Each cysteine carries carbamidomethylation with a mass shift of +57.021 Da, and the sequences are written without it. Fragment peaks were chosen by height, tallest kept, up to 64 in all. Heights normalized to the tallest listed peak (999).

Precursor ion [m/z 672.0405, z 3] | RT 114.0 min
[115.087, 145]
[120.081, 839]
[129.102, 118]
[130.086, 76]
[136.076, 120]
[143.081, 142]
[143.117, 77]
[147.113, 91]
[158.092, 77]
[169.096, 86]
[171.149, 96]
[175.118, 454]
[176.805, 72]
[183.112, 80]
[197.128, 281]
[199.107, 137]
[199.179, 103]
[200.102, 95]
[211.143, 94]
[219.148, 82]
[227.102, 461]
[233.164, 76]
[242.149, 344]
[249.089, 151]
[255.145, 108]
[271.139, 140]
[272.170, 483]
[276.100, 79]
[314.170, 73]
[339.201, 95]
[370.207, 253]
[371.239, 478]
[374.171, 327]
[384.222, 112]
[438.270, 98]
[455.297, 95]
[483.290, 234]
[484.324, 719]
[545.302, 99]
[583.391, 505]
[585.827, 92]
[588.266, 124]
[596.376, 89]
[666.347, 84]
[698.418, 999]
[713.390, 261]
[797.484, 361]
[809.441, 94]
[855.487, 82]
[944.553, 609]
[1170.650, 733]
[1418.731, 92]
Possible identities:
* AAVGALITM[+15.9949]PEFVDVIVPR | 0.99
Modifications: oxidation on M9
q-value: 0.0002
Residues the ladder does not order: G4-A5, T8-M9, P10-E11
Annotation:
mz,ion
175.118,y1
272.170,y2
371.239,y3
484.324,y4
583.391,y5
698.418,y6
797.484,y7
944.553,y8
1170.650,y10
585.827,y10 2+
1418.731,y12
143.081,b2
242.149,b3
370.207,b5
483.290,b6
596.376,b7
158.092,y1-NH3
255.145,y2-NH3
115.087,a2
455.297,a6
197.128,int(VP)
199.107,int(PE-CO)
227.102,int(PE)
249.089,int(TM[+15.9949])
314.170,int(VDV)
374.171,int(PEF)
588.266,int(PEFVD)
120.081,F immonium

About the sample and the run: The peptides result from digestion with trypsin. The instrument was Q Exactive HF.